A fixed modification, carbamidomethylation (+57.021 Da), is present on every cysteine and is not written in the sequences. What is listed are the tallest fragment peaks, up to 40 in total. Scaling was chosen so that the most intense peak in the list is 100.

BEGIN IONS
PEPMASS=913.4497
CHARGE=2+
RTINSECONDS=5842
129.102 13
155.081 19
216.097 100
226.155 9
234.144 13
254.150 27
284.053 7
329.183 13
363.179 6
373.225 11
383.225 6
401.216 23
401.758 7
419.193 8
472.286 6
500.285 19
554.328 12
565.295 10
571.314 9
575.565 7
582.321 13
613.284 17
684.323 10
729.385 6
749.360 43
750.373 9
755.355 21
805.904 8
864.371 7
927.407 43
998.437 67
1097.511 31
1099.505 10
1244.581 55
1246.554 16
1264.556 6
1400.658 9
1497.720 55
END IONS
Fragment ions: y2 at 234.144; y5 at 613.284; y6 at 684.323; y7 at 755.355; y9 at 927.407; y10 at 998.437; y11 at 1097.511; y12 at 1244.581; y14 at 1400.658; y15 at 1497.720; y15^2+ at 749.360; y16^2+ at 805.904; b2 at 216.097; b3 at 329.183; b6 at 582.321; b7 at 729.385; y1-H2O at 129.102; b6-NH3 at 565.295; a6 at 554.328; internal PG at 155.081; internal PGV at 254.150; internal PGVF at 401.216; internal PGVFV at 500.285
First choice: TNLPGVFVAGDAASYESK, probability 99%
Error: -2.5 ppm; Intensity explained: 84%; Protein: Ferredoxin--NADP reductase (BATR1942_20295, A0ABN3ZGN2); Location: 277-294; Species: Bacillus atrophaeus; Order not shown by the fragments: T1-N2, G5-V6, G10-D11, S14-E16, S17-K18

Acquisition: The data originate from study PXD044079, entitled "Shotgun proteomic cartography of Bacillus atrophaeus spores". Sample: Bacillus atrophaeus ATCC 9372. Experimental condition: strain: ATCC 9372; material: spores; extract: SDS-PAGE single band, trypsin digest. The digestion used trypsin. Acquisition instrument: Q Exactive HF.